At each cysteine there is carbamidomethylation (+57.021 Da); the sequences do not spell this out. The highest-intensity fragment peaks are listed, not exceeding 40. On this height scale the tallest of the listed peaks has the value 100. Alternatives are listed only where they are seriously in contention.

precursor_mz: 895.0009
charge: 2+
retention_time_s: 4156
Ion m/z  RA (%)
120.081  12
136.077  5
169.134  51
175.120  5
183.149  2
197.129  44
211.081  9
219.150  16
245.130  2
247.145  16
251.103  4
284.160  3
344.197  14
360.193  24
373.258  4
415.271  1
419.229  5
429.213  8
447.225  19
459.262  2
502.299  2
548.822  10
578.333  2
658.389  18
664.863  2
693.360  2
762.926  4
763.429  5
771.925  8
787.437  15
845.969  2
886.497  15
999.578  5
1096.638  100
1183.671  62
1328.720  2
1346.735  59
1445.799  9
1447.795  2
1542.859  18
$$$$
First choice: VFPVYSPIVEGVEVVR 99%
Modifications: none
Theoretical neutral mass: 1787.9822 Da
Explained intensity: 94%
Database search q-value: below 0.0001
Ions assigned:
175.120: y1
373.258: y3
502.299: y4
658.389: y6
787.437: y7
886.497: y8
999.578: y9
1096.638: y10
548.822: y10++
1183.671: y11
1346.735: y12
1445.799: y13
1542.859: y14
771.925: y14++
247.145: b2
344.197: b3
693.360: b6
1328.720: y12-H2O
664.863: y12-H2O++
762.926: y14-H2O++
763.429: y14-NH3++
219.150: a2
169.134: internal-PV-CO
197.129: internal-PV
245.130: internal-FP
251.103: internal-YS
360.193: internal-PVY
447.225: internal-PVYS
120.081: imm. F
136.077: imm. Y

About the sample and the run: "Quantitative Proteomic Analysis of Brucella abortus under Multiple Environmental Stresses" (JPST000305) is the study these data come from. The specimen is from Brucella abortus. Sample details: strain: 104-M; material: cells. The digestion used trypsin. The instrument used was Q Exactive.